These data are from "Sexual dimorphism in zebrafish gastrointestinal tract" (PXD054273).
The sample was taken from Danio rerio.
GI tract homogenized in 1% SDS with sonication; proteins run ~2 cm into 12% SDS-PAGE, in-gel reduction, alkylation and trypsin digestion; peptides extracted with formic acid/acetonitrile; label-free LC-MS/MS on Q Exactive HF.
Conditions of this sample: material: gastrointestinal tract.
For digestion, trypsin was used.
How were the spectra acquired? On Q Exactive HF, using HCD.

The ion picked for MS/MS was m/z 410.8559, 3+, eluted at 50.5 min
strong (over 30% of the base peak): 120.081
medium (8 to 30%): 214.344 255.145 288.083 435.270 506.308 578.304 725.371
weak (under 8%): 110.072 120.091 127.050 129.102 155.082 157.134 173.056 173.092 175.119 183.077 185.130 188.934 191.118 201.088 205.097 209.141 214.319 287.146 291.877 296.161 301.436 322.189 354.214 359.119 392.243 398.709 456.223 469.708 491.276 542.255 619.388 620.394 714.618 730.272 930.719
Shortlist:
1) FGDDAFSHVHV (confidence 0.99)
Modified residues: none
Calculated monoisotopic mass: 1229.5465 Da
Bonds covered: 8 of 10
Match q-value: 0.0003
Protein match: Galectin (lgals2b, A0AB32TSX7)
Organism: Danio rerio
Precursor neutral mass: 1229.546 Da
Peak identities: 110.072: imm(H), 120.081: imm(F), 173.056: int GD, 205.097: b2, 255.145: y2, 288.083: int GDD, 354.214: y3, 359.119: int GDDA, 398.709: y7++, 456.223: y8++, 491.276: y4, 578.304: y5, 725.371: y6